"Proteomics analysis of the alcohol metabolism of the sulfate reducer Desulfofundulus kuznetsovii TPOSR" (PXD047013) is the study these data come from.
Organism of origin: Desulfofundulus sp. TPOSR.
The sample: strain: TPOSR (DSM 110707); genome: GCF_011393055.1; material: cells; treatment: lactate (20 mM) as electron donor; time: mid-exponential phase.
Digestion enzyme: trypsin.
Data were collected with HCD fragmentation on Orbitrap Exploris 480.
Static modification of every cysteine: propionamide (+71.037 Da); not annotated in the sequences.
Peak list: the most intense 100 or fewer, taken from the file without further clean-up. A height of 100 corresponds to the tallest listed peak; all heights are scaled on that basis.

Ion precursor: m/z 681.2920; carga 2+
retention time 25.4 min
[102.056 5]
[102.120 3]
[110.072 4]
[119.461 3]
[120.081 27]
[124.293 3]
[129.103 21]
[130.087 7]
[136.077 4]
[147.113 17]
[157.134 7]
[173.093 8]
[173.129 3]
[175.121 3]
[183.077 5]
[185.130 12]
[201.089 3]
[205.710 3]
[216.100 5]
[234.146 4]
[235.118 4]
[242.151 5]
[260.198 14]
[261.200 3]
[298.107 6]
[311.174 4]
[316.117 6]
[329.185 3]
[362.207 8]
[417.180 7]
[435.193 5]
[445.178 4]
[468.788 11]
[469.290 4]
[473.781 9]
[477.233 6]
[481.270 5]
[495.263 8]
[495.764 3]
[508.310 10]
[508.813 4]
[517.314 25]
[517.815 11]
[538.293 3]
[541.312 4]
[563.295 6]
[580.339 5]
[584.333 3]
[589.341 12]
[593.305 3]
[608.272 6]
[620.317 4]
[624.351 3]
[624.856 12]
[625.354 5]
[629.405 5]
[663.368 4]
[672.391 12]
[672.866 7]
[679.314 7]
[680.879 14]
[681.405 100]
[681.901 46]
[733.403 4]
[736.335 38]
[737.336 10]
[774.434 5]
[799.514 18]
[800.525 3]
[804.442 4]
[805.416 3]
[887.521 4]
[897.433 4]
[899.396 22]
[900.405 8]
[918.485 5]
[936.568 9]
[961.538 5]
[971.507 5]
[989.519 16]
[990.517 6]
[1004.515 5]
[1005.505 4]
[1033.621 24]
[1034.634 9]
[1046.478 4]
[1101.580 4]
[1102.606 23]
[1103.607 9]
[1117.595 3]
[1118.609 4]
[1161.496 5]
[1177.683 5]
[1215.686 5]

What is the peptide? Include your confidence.
#1 EADFYGAMDGASK | firm

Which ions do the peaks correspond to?
a1+ at 102.056, imm(F) at 120.081, y1-H2O+ at 129.103, y1-NH3+ at 130.087, imm(Y) at 136.077, y1+ at 147.113, a2+ at 173.093, b2-H2O+ at 183.077, b2+ at 201.089, GAS internal at 216.100, y2+ at 234.146, b3-H2O+ at 298.107, b3+ at 316.117, y4+ at 362.207, b4-H2O+ at 445.178, y5+ at 477.233, y6+ at 608.272, y7+ at 679.314, y8+ at 736.335, y8+ M+1 at 737.336, y9+ at 899.396, y9+ M+1 at 900.405, y10+ at 1046.478, y11+ at 1161.496
Probably co-isolated: LAGSPHGLANALLK, charge 2, m/z 681.40; its peaks: b2+ at 185.130, b3+ at 242.151, y2+ at 260.198, b4+ at 329.185, b6+ at 563.295, b7+ at 620.317, y6+ at 629.405, b8+ at 733.403, y8+ at 799.514, b9+ at 804.442, b10+ at 918.485, y9+ at 936.568, b11+ at 989.519, y10+ at 1033.621, b12+ at 1102.606, y12+ at 1177.683, b13+ at 1215.686